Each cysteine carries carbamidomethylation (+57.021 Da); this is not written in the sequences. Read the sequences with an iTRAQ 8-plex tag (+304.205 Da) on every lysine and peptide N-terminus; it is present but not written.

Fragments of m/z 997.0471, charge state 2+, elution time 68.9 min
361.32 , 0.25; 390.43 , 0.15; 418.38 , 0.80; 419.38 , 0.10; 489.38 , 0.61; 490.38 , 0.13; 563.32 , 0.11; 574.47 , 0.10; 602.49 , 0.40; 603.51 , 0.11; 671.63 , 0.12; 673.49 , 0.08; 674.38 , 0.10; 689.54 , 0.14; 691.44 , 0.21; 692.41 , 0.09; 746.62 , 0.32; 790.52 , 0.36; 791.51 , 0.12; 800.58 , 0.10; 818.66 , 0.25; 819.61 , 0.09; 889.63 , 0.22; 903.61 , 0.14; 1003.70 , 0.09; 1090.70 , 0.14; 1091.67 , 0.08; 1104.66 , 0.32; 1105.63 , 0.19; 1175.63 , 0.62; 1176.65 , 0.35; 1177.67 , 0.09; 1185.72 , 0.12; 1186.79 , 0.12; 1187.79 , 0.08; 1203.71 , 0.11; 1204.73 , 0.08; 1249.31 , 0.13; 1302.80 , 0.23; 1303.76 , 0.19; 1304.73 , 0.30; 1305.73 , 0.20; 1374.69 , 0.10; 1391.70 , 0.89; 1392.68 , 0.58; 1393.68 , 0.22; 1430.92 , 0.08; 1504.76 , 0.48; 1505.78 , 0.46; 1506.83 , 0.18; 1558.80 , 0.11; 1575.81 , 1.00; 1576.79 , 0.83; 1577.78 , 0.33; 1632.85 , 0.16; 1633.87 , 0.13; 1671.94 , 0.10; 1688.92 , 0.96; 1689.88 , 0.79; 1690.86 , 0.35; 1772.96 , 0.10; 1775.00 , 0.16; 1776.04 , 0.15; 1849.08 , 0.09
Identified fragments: 361.32 = y3; 390.43 = a1; 418.38 = b1; 419.38 = b1+i; 489.38 = b2; 490.38 = b2+i; 563.32 = y5; 574.47 = a3; 602.49 = b3; 603.51 = b3+i; 671.63 = b4-H2O; 673.49 = y6-H2O; 674.38 = y6-NH3; 689.54 = b4; 691.44 = y6; 692.41 = y6+i; 790.52 = y7; 791.51 = y7+i; 800.58 = b5-H2O; 818.66 = b5; 819.61 = b5+i; 889.63 = b6; 903.61 = y8; 1003.70 = b7; 1090.70 = b8; 1091.67 = b8+i; 1104.66 = y10; 1105.63 = y10+i; 1175.63 = y11; 1176.65 = y11+i; 1185.72 = b9-H2O; 1186.79 = b9-NH3; 1187.79 = b9-NH3+i; 1203.71 = b9; 1204.73 = b9+i; 1302.80 = b10; 1303.76 = b10+i; 1304.73 = y12; 1305.73 = y12+i; 1374.69 = y13-NH3; 1391.70 = y13; 1392.68 = y13+i; 1430.92 = b11; 1504.76 = y14; 1505.78 = y14+i; 1558.80 = y15-NH3; 1575.81 = y15; 1576.79 = y15+i; 1632.85 = b13; 1633.87 = b13+i
Rank 1: LALSEANSLVQSDVSR
Estimated confidence: very high
Molecular formula: C77[13C]7H145N24[15N]O30 | Error: +0.1 ppm | Backbone bonds with an ion: 12 of 15 | Protein match: Uncharacterized protein RGD1309188_predicted (Timm29, A6JNT6) | Observed mass: 1992.080 Da | Order not fixed by the main ion series: S12-D13, V14-R16

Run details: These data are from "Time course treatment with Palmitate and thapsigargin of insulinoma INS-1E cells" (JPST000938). The sample is from Rattus rattus. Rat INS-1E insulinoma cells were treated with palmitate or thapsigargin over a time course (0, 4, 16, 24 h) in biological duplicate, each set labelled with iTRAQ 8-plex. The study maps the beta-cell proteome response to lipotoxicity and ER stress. Sample conditions: material: INS-1E insulinoma cells; strain: INS-1E. The protein sample was treated with trypsin for digestion. Tandem mass spectra were obtained on LTQ Orbitrap Velos by means of CID fragmentation. The fragment scans are low resolution (about ±0.5 m/z).